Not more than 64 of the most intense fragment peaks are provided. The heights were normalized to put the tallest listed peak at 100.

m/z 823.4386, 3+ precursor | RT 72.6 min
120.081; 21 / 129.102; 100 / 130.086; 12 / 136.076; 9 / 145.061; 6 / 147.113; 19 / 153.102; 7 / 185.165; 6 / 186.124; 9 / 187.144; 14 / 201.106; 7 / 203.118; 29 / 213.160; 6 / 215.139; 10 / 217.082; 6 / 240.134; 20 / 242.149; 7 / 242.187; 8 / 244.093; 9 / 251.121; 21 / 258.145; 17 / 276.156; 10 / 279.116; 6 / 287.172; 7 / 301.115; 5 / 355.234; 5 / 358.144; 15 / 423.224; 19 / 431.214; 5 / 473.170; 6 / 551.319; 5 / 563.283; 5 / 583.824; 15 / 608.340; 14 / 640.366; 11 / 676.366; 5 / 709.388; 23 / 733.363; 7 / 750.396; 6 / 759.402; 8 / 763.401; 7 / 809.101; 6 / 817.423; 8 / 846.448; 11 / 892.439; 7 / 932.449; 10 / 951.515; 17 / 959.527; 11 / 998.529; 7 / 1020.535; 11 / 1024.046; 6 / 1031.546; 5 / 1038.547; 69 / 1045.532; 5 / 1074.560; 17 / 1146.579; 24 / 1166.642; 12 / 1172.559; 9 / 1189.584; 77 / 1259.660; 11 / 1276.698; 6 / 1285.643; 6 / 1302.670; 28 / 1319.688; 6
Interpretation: (+43.01)-TLFGRDLLDDLKSELTGKFEK, probability 99%
Molecular formula: C110H178N28O36
Monoisotopic mass: 2467.2959 Da
Mass error: -0.8 ppm
Share of listed intensity explained: 72%
Bond coverage: 16 of 20
Protein's organism: Homo sapiens
Measured neutral mass: 2467.294 Da
Labelled peaks: {"imm(F)": 120.081, "y1-H2O": 129.102, "y1-NH3": 130.086, "b1": 145.061, "y1": 147.113, "GK internal": 186.124, "LT-CO internal": 187.144, "LT internal": 215.139, "SE internal": 217.082, "b2-H2O": 240.134, "LK internal": 242.187, "b2": 258.145, "y2": 276.156, "TGK internal": 287.172, "y3": 423.224, "SELT internal": 431.214, "y4": 551.319, "y10 2+": 583.824, "y5": 608.340, "y11 2+": 640.366, "y6": 709.388, "b6": 733.363, "b13-H2O 2+": 750.396, "b13 2+": 759.402, "b7": 846.448, "y8": 951.515, "b8": 959.527, "y9-H2O": 1020.535, "y18-NH3 2+": 1024.046, "y9": 1038.547, "b9": 1074.560, "y10": 1166.642, "b10-NH3": 1172.559, "b10": 1189.584, "b11-NH3": 1285.643, "b11": 1302.670}

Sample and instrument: Organism(s): Homo sapiens. Sample conditions: clinical group: histologically normal; time: fetal; material: testis; extract: basic reversed-phase peptide fractionation; method: basic reversed-phase fractionation, LTQ Orbitrap Elite; fraction: 01. The digestion used trypsin. Peptides were fragmented with HCD.